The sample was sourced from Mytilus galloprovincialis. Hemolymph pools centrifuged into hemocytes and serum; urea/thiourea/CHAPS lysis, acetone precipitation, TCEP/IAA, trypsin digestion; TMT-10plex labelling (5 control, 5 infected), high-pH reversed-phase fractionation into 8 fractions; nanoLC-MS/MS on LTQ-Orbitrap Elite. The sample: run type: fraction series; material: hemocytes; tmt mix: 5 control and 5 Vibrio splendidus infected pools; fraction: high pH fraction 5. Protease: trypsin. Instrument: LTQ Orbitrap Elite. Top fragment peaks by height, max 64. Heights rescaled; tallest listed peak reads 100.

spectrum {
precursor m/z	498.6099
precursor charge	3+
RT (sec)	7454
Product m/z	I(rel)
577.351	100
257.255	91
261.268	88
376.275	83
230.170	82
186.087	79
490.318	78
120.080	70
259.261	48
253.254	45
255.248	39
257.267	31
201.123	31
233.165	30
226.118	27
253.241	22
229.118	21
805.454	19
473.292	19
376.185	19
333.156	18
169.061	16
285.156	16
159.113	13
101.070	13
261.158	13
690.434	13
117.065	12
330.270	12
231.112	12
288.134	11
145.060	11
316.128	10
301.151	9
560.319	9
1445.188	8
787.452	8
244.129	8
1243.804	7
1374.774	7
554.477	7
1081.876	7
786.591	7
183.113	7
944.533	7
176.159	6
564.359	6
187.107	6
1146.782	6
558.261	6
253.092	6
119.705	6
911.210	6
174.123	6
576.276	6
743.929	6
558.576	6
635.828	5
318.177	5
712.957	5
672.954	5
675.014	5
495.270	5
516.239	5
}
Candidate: GSVGQFLDLSNK(+229.16) (99%)
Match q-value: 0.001; Protein match: Adenylyl cyclase-associated protein (MGAL_10B048341, A0A8B6HDD1); Location: 151-162
Labelled peaks:
376.275	y1
490.318	y2
577.351	y3
690.434	y4
805.454	y5
145.060	b2
244.129	b3
301.151	b4
576.276	b6
473.292	y2-NH3
560.319	y3-NH3
787.452	y5-H2O
226.118	b3-H2O
558.261	b6-H2O
117.065	a2
285.156	internal VGQ
333.156	internal GQF
376.185	internal FLD
101.070	imm(Q)
120.080	imm(F)
230.170	tag ion